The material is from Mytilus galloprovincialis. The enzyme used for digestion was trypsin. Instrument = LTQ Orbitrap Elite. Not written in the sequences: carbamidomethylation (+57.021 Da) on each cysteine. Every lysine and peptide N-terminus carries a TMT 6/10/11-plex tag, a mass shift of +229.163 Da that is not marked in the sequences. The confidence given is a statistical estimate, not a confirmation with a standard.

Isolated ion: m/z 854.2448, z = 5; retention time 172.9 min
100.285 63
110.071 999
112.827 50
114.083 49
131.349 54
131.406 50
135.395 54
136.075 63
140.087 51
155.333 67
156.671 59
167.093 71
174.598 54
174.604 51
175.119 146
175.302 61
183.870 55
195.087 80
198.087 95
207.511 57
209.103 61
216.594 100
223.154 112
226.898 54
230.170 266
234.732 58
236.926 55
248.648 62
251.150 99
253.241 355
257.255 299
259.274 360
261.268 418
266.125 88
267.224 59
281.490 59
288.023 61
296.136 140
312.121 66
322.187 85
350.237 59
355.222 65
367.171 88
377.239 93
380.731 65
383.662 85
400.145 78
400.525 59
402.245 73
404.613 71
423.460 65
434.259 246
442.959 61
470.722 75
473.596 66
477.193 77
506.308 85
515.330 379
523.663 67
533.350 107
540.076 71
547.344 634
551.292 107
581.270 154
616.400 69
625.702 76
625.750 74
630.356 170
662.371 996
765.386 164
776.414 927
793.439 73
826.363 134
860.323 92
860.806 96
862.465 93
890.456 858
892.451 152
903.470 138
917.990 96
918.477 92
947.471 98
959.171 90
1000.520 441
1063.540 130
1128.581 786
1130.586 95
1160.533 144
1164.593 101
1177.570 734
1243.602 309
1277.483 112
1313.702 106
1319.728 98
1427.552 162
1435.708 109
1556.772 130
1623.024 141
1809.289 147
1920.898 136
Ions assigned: 175.119 y1 +R; 402.245 y3 +IN; 515.330 y4 +L; 630.356 y5 +D; 903.470 y7 +CL; 1000.520 y8 +P; 1128.581 y9 +Q; 1243.602 y10 +D; 917.990 y13 2+ +AYK; 1164.593 y17 2+; 377.239 b1 +F; 434.259 b2 +G; 547.344 b3 +L; 662.371 b4 +D; 776.414 b5 +N; 890.456 b6 +N; 1177.570 b9 +TAD; 1160.533 b9-NH3; 862.465 a6; 167.093 int(GH-CO); 195.087 int(GH); 209.103 int(HA); 223.154 int(LH-CO); 251.150 int(LH); 266.125 int(GHA); 296.136 int(TGH); 322.187 int(HAL); 367.171 int(TGHA); 110.071 imm. H; 136.075 imm. Y; 230.170 tag ion
Likeliest peptide: FGLDNNTADVTGHALALHLNEAYKDQPCLDLINR
ID confidence: 0.99
Theoretical neutral mass: 4266.1897 Da
Error: -0.5 ppm
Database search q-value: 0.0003
From protein: Rab GDP dissociation inhibitor (MGAL_10B006587, A0A8B6BG90)
Location: 174-207
Species: Mytilus galloprovincialis
Order not fixed by the main ion series: T7-D9, V10-L17, H18-E21, A22-K24, C28-L29, I32-N33